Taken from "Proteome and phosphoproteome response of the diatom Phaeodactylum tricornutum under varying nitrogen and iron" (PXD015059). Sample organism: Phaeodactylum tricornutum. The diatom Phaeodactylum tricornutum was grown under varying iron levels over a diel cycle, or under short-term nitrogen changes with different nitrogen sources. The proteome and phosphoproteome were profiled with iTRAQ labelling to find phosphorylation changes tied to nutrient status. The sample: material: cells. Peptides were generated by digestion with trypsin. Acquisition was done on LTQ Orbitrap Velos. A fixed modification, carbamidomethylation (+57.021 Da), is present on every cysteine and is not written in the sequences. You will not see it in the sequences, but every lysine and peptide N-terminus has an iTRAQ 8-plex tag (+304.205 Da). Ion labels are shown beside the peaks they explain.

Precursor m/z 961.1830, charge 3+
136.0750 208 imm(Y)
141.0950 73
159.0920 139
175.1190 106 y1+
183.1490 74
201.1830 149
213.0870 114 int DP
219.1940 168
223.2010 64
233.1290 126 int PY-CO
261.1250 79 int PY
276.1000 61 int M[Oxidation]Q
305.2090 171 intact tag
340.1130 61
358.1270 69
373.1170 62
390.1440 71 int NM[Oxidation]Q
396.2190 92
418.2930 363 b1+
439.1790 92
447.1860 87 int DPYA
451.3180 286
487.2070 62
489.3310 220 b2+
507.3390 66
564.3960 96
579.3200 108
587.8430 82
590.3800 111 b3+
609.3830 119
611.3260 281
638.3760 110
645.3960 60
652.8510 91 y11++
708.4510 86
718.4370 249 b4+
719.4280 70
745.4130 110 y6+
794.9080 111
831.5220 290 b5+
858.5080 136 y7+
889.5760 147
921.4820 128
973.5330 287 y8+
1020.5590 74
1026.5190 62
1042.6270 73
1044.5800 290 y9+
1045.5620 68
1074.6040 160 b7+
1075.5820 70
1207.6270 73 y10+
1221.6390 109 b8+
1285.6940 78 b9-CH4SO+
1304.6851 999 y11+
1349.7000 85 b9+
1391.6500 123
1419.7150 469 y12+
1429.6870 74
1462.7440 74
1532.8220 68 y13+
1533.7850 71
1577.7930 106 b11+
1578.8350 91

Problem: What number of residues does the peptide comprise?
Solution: The peptide is 22 residues long.

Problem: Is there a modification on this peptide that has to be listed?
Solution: Yes. Reportable: oxidation on M8.

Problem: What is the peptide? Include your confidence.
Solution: LATQLENM[Oxidation]QIDPYADITNIIER, 90%

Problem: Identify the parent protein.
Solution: Uncharacterized protein (PTTT1_LOCUS4324, A0A8J9WZW6), residues 433 to 454.